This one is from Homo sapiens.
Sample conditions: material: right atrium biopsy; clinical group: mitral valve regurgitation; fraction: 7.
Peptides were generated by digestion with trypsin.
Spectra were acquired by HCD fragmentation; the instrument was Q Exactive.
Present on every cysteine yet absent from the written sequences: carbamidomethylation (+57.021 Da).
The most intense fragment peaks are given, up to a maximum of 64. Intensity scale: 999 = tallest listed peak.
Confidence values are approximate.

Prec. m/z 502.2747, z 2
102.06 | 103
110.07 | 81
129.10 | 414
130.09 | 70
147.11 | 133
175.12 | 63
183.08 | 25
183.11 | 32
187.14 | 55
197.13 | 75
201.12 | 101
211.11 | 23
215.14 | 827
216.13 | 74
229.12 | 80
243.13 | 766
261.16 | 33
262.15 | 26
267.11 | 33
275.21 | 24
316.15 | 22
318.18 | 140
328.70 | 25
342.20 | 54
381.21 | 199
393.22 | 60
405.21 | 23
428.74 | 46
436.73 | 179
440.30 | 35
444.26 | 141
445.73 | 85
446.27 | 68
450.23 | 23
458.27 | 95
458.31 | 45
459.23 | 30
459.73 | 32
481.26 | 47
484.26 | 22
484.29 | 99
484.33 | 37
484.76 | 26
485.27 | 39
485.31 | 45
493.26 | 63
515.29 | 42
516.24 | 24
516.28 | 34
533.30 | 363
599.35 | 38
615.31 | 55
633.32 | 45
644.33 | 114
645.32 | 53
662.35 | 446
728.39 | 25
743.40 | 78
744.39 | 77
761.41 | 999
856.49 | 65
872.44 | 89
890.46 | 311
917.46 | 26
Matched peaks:
- imm E, 102.06
- y1-H2O, 129.10
- y1-NH3, 130.09
- y1, 147.11
- int EV-CO, 201.12
- int EV-H2O, 211.11
- a2, 215.14
- int SK, 216.13
- int EV, 229.12
- b2, 243.13
- y2, 261.16
- int VES, 316.15
- y3, 318.18
- b3, 342.20
- y7++, 381.21
- y8-H2O++, 436.73
- y8++, 445.73
- y4, 446.27
- precursor-H2O++, 493.26
- y5-H2O, 515.29
- y5-NH3, 516.28
- y5, 533.30
- y6-H2O, 644.33
- y6-NH3, 645.32
- y6, 662.35
- y7-NH3, 744.39
- y7, 761.41
- y8-H2O, 872.44
- y8, 890.46
Peptide: LEVESKGNK
Probability correct: 0.99
Elemental formula: C42H74N12O16 | Monoisotopic mass: 1002.5346 Da | Precursor mass error: +0.3 ppm | Share of listed intensity explained: 78% | Cleavages seen: 8 of 8 | Protein match: Myomesin-1 (MYOM1, P52179) | Position in protein: 1184-1192 | Neutral mass: 1002.535 Da